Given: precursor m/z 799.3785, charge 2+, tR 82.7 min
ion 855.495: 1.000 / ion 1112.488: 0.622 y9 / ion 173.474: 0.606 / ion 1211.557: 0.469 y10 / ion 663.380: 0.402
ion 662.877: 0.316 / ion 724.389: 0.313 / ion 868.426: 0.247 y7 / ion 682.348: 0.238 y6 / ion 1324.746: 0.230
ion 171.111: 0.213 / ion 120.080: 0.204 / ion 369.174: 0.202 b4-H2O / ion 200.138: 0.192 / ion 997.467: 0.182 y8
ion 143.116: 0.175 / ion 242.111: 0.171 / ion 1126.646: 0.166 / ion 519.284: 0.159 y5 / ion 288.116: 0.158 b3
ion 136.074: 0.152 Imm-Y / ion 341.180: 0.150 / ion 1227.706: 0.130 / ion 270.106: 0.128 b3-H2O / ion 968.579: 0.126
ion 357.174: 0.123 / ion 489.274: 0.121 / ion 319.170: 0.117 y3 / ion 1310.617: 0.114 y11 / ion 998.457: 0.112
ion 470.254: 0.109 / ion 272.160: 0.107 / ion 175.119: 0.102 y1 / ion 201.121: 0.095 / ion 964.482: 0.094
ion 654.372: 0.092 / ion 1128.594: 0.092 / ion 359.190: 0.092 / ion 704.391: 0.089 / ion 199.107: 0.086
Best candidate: EGTVVDEWYSLSGR
Chance of being right: 99%
Calculated mass: 1596.7420 Da
Explained intensity: 34%
Cleavages seen: 9 of 13
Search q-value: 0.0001
Precursor neutral mass: 1596.742 Da
Likely also present: GLTPTGTLPLGVLSGGR, 2+, precursor 798.46. Ions: b2 (171.111), b3 (272.160), b5 (470.254), y5 (489.274), y9 (855.495), y10 (968.579), y12 (1126.646), y14 (1324.746)

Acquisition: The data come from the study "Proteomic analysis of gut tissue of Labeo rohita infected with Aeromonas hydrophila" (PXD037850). Organism(s): Labeo rohita. Experimental condition: material: intestine tissue; treatment: vehicle (PBS injection); time: 48 hours post infection. Proteins were digested with trypsin. Acquisition details: instrument Orbitrap Fusion, fragmentation HCD.